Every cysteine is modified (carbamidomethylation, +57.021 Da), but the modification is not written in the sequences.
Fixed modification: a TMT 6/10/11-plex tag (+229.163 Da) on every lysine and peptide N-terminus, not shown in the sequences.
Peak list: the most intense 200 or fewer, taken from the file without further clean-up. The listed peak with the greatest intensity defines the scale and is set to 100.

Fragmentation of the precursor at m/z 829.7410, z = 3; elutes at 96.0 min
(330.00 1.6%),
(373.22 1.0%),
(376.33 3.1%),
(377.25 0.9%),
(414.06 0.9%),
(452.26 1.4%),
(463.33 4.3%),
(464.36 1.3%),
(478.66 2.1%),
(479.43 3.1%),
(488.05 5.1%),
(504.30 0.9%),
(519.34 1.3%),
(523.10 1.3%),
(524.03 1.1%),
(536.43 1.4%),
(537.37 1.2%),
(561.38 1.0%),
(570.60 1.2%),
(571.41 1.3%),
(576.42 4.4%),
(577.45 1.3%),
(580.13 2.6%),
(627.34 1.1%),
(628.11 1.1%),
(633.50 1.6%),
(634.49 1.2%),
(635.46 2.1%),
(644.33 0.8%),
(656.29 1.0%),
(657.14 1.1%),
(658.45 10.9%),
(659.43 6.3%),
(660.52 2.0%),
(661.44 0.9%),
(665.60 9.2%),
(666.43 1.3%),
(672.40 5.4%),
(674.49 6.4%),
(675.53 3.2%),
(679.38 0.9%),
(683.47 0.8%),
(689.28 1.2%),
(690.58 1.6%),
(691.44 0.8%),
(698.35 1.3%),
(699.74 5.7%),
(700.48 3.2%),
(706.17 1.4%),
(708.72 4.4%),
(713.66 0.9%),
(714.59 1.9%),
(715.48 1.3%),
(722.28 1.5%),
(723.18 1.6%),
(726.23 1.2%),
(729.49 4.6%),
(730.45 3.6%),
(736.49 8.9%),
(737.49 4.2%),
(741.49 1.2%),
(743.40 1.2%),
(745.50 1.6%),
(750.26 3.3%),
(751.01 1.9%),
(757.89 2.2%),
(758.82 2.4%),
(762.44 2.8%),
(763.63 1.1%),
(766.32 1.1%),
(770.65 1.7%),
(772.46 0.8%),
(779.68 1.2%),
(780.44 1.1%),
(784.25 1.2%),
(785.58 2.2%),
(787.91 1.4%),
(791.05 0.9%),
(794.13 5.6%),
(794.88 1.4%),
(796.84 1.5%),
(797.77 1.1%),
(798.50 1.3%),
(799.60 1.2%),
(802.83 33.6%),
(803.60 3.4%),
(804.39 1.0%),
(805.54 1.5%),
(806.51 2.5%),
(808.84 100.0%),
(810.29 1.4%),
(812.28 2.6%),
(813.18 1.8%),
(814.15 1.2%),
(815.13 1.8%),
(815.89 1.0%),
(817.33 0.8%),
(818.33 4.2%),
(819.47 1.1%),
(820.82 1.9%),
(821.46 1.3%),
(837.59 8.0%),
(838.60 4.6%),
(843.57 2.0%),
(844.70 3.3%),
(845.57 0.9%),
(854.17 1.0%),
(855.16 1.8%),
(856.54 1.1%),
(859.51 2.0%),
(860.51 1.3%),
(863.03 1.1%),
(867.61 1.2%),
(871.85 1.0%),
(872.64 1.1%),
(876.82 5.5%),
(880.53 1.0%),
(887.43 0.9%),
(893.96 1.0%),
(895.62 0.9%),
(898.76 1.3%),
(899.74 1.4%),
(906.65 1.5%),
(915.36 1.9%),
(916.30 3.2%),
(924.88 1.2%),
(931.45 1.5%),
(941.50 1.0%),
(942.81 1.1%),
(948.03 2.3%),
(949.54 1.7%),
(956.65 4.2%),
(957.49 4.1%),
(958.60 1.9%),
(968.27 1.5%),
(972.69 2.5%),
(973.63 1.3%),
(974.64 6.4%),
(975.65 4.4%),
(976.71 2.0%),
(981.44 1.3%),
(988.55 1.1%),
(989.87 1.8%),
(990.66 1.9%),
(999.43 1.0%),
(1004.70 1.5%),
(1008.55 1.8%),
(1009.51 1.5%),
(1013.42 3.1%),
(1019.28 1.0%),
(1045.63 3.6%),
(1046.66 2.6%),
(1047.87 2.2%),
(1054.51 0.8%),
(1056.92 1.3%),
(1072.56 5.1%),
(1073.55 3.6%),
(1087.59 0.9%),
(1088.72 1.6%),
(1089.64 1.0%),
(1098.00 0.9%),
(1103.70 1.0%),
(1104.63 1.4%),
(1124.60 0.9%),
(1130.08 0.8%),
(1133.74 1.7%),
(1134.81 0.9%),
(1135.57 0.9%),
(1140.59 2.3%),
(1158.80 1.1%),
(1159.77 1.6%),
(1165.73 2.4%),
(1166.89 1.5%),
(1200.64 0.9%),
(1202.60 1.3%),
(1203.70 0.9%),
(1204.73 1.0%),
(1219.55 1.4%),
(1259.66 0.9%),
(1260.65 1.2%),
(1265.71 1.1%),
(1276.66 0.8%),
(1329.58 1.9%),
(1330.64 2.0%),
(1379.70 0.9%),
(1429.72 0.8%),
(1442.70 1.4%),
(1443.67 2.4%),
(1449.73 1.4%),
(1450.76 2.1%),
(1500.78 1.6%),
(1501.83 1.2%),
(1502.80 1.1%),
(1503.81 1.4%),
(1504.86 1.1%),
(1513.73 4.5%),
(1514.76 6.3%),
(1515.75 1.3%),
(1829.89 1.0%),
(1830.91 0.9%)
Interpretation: SYM(ox)AQMDQELAHTCISK [likely]; alternatively SYMAQM(ox)DQELAHTCISK [unlikely]
Positional isomers that this scan does not fully resolve.
From protein: Protein ecdysoneless homolog (ECD, O95905)
Residues: 544-560
Measured neutral mass: 2486.201 Da
Marked peaks, assuming the first:
m/z 376.33: y1
m/z 377.25: y1 isotope
m/z 463.33: y2
m/z 464.36: y2 isotope
m/z 576.42: y3
m/z 577.45: y3 isotope
m/z 580.13: y8^2+
m/z 635.46: y9-18^2+
m/z 665.60: b9^2+
m/z 736.49: y4
m/z 737.49: y4 isotope
m/z 837.59: y5
m/z 838.60: y5 isotope
m/z 974.64: y6
m/z 975.65: y6 isotope
m/z 1045.63: y7
m/z 1046.66: y7 isotope
m/z 1072.56: b7
m/z 1073.55: b7 isotope
m/z 1513.73: b11

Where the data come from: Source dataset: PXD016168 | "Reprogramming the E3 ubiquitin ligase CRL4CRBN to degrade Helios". The sample under study is from Homo sapiens. The sample: run type: fraction series; strain: Jurkat; material: cells; health: T-cell acute lymphoblastic leukemia cell line; time: 4 hours; tmt channels: vehicle (DMSO) x3, ALV1 1 µM, ALV2 1 µM; fraction: 12. Cleavage enzyme: trypsin. Precursors were fragmented using CID; instrument: Orbitrap Fusion Lumos. Low-resolution MS/MS; allow 0.5 m/z on fragment masses.